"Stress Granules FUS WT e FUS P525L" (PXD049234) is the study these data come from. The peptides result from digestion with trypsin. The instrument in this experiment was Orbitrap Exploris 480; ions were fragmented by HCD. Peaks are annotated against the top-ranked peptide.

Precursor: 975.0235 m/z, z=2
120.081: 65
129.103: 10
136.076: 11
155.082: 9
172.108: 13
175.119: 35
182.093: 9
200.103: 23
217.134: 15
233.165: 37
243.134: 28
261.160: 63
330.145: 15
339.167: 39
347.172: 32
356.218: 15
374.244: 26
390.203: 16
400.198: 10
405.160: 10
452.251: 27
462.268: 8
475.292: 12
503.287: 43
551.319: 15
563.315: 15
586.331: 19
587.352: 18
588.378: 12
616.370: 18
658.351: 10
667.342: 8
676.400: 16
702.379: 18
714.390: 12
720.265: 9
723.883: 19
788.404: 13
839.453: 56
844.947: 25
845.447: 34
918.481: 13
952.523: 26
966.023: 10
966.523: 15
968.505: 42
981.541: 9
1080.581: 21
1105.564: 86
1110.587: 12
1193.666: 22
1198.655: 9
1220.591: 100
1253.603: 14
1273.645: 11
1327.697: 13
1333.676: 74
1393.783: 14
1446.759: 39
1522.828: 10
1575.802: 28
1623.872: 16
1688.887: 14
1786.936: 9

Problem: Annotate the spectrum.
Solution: 175.119 y1 +R | 462.268 y4 +STV | 563.315 y5 +T | 676.400 y6 +L | 968.505 y8 +EY | 1105.564 y9 +H | 1220.591 y10 +D | 1333.676 y11 +L | 667.342 y11(2+) | 1446.759 y12 +L | 723.883 y12(2+) | 1575.802 y13 +E | 788.404 y13(2+) | 1688.887 y14 +L | 844.947 y14(2+) | 918.481 y15(2+) +F | 261.160 b2 +LF | 374.244 b3 +L | 503.287 b4 +E | 616.370 b5 +L | 981.541 b8 +LDH | 1110.587 b9 +E | 1273.645 b10 +Y | 233.165 a2 | 475.292 a4 | 588.378 a5 | 966.023 precursor-H2O(2+) | 243.134 int(LE) | 356.218 int(LEL) | 390.203 int(FLE) | 120.081 immonium F | 136.076 immonium Y | 845.447 y14(2+)+i | 966.523 precursor-H2O(2+)+i

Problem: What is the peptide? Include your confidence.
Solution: {"LFLELLDHEYLTSTVR": "very strong"}
Likely co-fragmented peptide: QAFAPFC(cam)AEDYTESLLQLHDAEIVR/3 at m/z 975.14, with 200.103 b2 | 347.172 b3 | 587.352 y5 | 702.379 y6 | 952.523 y8 | 1080.581 y9 | 1193.666 y10 | 1393.783 y12 | 1522.828 y13 | 1623.872 y14 | 1786.936 y15